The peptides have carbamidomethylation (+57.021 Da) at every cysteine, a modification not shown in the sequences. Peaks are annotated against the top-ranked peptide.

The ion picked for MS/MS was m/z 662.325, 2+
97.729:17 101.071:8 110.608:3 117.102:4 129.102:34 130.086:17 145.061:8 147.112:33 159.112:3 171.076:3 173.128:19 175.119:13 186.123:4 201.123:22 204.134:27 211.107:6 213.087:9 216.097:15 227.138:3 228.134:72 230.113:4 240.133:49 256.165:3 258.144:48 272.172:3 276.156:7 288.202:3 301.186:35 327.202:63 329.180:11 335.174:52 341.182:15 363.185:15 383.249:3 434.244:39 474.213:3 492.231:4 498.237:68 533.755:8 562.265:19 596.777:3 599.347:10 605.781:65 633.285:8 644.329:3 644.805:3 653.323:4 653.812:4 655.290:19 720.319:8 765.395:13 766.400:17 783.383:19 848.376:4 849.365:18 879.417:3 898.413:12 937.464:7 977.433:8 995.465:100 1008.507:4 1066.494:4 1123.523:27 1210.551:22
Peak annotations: y1-H2O (129.10) | y1-NH3 (130.09) | int(SG) (145.06) | y1 (147.11) | a2 (173.13) | b2 (201.12) | int(PD) (213.09) | int(SGA) (216.10) | b3-H2O (240.13) | b3 (258.14) | y2 (276.16) | a4 (301.19) | b4 (329.18) | int(PDK) (341.18) | y3 (363.19) | y4-H2O (474.21) | y4 (492.23) | y8++ (498.24) | y9++ (533.76) | y10++ (562.27) | y11-H2O++ (596.78) | y11++ (605.78) | int(PDKYE) (633.29) | precursor-H2O++ (653.32) | precursor-NH3++ (653.81) | y5 (655.29) | int(PDKYES) (720.32) | y6 (783.38) | y7 (898.41) | y8 (995.47) | y9 (1066.49) | y10 (1123.52) | y11 (1210.55)
Best match: ISGAPDKYESEK (0.99)
Modifications: none | Intensity explained: 63% | Cleavages seen: 11 of 11 | From protein: Myelin-associated glycoprotein (Mag, P20917) | Residues: 564-575 | Species: Mus musculus | Observed mass: 1322.635 Da | Order not fixed by the main ion series: none

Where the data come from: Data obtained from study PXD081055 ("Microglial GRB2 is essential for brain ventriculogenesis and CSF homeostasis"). Taxon: Mus musculus. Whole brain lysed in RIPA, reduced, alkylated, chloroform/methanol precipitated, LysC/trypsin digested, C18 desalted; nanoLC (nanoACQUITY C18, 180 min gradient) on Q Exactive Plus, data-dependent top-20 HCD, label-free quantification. Experimental condition: material: whole brain; genotype: microglia-specific Grb2 knockout (Cx3cr1-Cre Grb2 fl/fl); health: hydrocephalus. Proteins were proteolysed with trypsin. Acquisition details: instrument Q Exactive Plus, fragmentation HCD.